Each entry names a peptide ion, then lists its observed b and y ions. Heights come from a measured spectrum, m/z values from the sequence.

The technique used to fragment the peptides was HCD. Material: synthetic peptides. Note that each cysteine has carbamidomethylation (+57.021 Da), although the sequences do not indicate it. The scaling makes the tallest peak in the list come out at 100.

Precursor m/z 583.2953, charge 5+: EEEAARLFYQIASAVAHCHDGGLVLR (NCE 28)
175.12; 5 y1 | 259.09; 8 b2 | 288.20; 3 y2 | 387.27; 6 y3 | 388.14; 2 b3 | 412.21; 3 y11+++ | 445.23; 4 y12+++ | 468.91; 9 y13+++ | 473.74; 2 b8++ | 497.92; 27 y14+++ |
513.76; 8 y9++ | 521.60; 60 y15+++ | 555.27; 4 b9++ | 559.29; 41 y16+++ | 582.29; 19 y10++ | 601.98; 11 y17+++ | 614.40; 11 y6 | 617.81; 34 y11++ | 619.30; 10 b10++ | 656.34; 16 y18+++ |
667.34; 33 y12++ | 675.84; 3 b11++ | 702.86; 28 y13++ | 729.43; 6 y7 | 746.38; 100 y14++ | 781.90; 89 y15++ | 799.39; 4 b7 | 838.44; 34 y16++ | 839.93; 9 b15++ | 866.48; 5 y8 |
946.46; 4 b8 | 1026.51; 6 y9 | 1092.52; 9 b19++ | 1109.53; 3 b9 | 1163.57; 2 y10 | 1234.61; 2 y11

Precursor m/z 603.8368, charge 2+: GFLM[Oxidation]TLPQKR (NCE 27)
175.12; 12 y1 | 205.10; 18 b2 | 303.21; 4 y2 | 318.18; 29 b3 | 371.73; 1 y6++ | 431.27; 3 y3 | 445.25; 33 y7++ | 465.22; 13 b4 | 501.79; 82 y8++ | 528.33; 100 y4 |
566.26; 8 b5 | 575.33; 9 y9++ | 641.41; 23 y5 | 679.35; 9 b6 | 742.46; 55 y6 | 889.49; 31 y7 | 1002.58; 8 y8

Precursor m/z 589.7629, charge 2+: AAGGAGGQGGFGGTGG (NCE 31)
133.06; 100 y2 | 143.08; 43 b2 | 200.10; 22 b3 | 234.11; 57 y3 | 257.12; 64 b4 | 291.13; 13 y4 | 328.16; 47 b5 | 348.15; 21 y5 | 385.18; 18 b6 | 442.20; 19 b7 |
495.22; 15 y6 | 552.24; 26 y7 | 570.26; 30 b8 | 609.26; 27 y8 | 627.28; 13 b9 | 684.31; 31 b10 | 831.37; 20 b11 | 888.40; 15 b12 | 945.42; 22 b13 | 979.42; 14 y13 |
1046.46; 17 b14

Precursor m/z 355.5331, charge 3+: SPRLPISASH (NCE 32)
156.08; 78 y1 | 171.10; 2 b3++ | 185.09; 1 b2 | 201.09; 1 y4++ | 227.64; 10 b4++ | 243.11; 40 y2 | 276.17; 14 b5++ | 306.16; 2 y6++ | 314.15; 9 y3 | 332.71; 1 b6++ |
341.19; 34 b3 | 401.18; 42 y4 | 440.75; 1 y8++ | 454.28; 100 b4 | 489.28; 2 y9++ | 514.26; 4 y5 | 551.33; 1 b5 | 611.31; 1 y6 | 664.41; 2 b6 | 751.45; 1 b7 |
822.48; 1 b8

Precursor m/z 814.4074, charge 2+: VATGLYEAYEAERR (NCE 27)
171.11; 19 b2 | 175.12; 59 y1 | 272.16; 11 b3 | 329.18; 8 b4 | 331.22; 92 y2 | 442.27; 17 b5 | 447.73; 26 y7++ | 531.30; 28 y4 | 593.78; 11 y9++ | 605.33; 12 b6 |
650.32; 8 y10++ | 678.83; 31 y11++ | 729.35; 58 y12++ | 734.37; 16 b7 | 764.87; 18 y13++ | 805.41; 100 b8 | 823.41; 14 y6 | 894.44; 35 y7 | 1023.49; 11 y8 | 1097.52; 9 b10 |
1186.55; 30 y9 | 1297.59; 14 b12 | 1453.70; 26 b13

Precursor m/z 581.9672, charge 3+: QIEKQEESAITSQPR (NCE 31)
175.12; 7 y1 | 242.15; 3 b2 | 272.17; 10 y2 | 294.66; 3 y5++ | 351.20; 3 y6++ | 371.19; 1 b3 | 400.23; 6 y3 | 486.74; 4 b8++ | 487.26; 34 y4 | 522.25; 1 b9++ |
588.31; 100 y5 | 687.35; 1 y12++ | 701.39; 33 y6 | 751.88; 6 y13++ | 772.43; 13 y7 | 859.46; 14 y8 | 988.51; 3 y9 | 1043.50; 6 b9 | 1117.55; 2 y10

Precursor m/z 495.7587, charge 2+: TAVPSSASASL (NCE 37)
132.10; 59 y1 | 173.09; 100 b2 | 219.13; 57 y2 | 272.16; 19 b3 | 614.31; 3 b7 | 701.35; 6 b8 | 719.36; 7 y8

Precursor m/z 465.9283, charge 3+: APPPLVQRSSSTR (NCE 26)
169.10; 9 b2 | 175.12; 1 y1 | 266.15; 1 b3 | 411.21; 1 y7++ | 460.75; 1 y8++ | 517.29; 1 y9++ | 517.29; 1 b10++ | 565.82; 16 y10++ | 614.34; 100 y11++ | 662.87; 3 y12++

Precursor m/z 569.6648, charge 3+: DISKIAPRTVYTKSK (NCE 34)
147.11; 89 y1 | 229.12; 50 b2 | 234.14; 80 y2 | 316.15; 9 b3 | 362.24; 11 y3 | 444.25; 6 b4 | 463.29; 8 y4 | 540.31; 17 y9++ | 541.32; 4 b10++ | 557.33; 7 b5 |
575.83; 49 y10++ | 622.85; 4 b11++ | 626.35; 4 y5 | 628.37; 6 b6 | 632.37; 84 y11++ | 673.38; 4 b12++ | 696.42; 26 y12++ | 737.42; 8 b13++ | 739.94; 100 y13++ | 780.94; 6 b14++ |
826.47; 5 y7 | 1079.62; 4 y9 | 1150.66; 5 y10

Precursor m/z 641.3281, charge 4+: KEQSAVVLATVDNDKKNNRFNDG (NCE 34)
191.07; 5 y2 | 258.14; 7 b2 | 272.64; 3 b5++ | 305.11; 1 y3 | 322.17; 5 b6++ | 371.71; 8 b7++ | 386.20; 11 b3 | 428.25; 7 b8++ | 463.77; 1 b9++ | 473.24; 7 b4 |
482.73; 2 y8++ | 512.58; 5 y13+++ | 544.27; 44 b5 | 546.26; 6 y14+++ | 546.78; 21 y9++ | 569.94; 2 y15+++ | 604.29; 8 y10++ | 614.33; 4 b17+++ | 643.34; 100 b6 | 661.32; 28 y11++ |
718.83; 47 y12++ | 722.32; 12 y6 | 726.37; 2 y20+++ | 742.41; 85 b7 | 768.36; 38 y13++ | 818.89; 67 y14++ | 836.36; 22 y7 | 854.41; 85 y15++ | 910.95; 28 y16++ | 926.53; 4 b9 |
960.48; 6 y17++ | 964.46; 17 y8 | 1092.55; 11 y9 | 1207.58; 3 y10 | 1436.65; 2 y12

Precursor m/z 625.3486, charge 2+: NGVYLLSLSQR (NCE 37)
136.07; 50 imm. Y | 172.07; 56 b2 | 175.12; 33 y1 | 271.14; 62 b3 | 303.18; 4 y2 | 390.21; 10 y3 | 434.20; 5 b4 | 590.33; 50 y5 | 703.41; 51 y6 | 816.49; 45 y7 |
979.56; 100 y8 | 1078.63; 5 y9 | 1135.65; 2 y10

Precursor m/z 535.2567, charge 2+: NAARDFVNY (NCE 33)
182.08; 61 y1 | 186.09; 17 b2 | 257.12; 3 b3 | 264.63; 3 b5++ | 296.12; 37 y2 | 338.16; 4 b6++ | 387.70; 1 b7++ | 395.19; 1 y3 | 413.23; 7 b4 | 444.72; 1 b8++ |
528.25; 28 b5 | 675.32; 76 b6 | 774.39; 100 b7 | 813.39; 6 y6 | 884.43; 26 y7 | 888.43; 55 b8 | 955.46; 3 y8

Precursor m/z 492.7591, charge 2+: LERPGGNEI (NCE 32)
132.10; 42 y1 | 243.13; 42 b2 | 261.14; 3 y2 | 362.69; 13 b7++ | 399.24; 43 b3 | 427.21; 20 b8++ | 496.29; 2 b4 | 553.31; 5 b5 | 586.28; 13 y6 | 610.33; 19 b6 |
724.37; 100 b7 | 742.38; 30 y7 | 853.42; 87 b8 | 871.43; 20 y8